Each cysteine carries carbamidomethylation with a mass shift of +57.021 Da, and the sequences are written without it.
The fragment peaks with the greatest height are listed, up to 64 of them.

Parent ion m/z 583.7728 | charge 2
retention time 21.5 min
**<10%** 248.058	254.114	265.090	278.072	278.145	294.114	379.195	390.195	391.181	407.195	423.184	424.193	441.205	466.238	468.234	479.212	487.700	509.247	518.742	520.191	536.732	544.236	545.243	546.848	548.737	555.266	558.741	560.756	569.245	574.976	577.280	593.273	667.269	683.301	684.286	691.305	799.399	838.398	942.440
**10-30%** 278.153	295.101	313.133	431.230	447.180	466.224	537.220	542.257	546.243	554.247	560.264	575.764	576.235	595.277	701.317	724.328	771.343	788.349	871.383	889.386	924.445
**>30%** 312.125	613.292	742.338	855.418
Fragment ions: 278.153 is y2; 379.195 is y3; 466.238 is y4; 613.292 is y5; 742.338 is y6; 855.418 is y7; 924.445 is y8; 312.125 is b3; 554.247 is b5; 701.317 is b6; 788.349 is b7; 889.386 is b8; 595.277 is y5-H2O; 724.328 is y6-H2O; 838.398 is y7-NH3; 294.114 is b3-H2O; 295.101 is b3-NH3; 407.195 is b4-H2O; 537.220 is b5-NH3; 683.301 is b6-H2O; 684.286 is b6-NH3; 771.343 is b7-NH3; 871.383 is b8-H2O; 390.195 is LEF internal
Interpretation: NQS(-h2o)LEFSTMK (prob. 85%); else something unlisted (prob. 15%)
PTMs: dehydration on S3
Elemental formula: C50H79N13O17S
Calculated monoisotopic mass: 1165.5438 Da
Matched intensity: 57%
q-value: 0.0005
Observed mass: 1165.531 Da

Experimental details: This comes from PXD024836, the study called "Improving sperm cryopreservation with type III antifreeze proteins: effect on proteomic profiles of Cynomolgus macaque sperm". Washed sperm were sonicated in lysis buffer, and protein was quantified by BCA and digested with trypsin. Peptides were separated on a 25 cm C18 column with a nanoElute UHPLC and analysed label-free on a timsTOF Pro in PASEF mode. Sample conditions: organism: Macaca fascicularis; material: sperm. Protein cleavage by trypsin. Run on timsTOF Pro.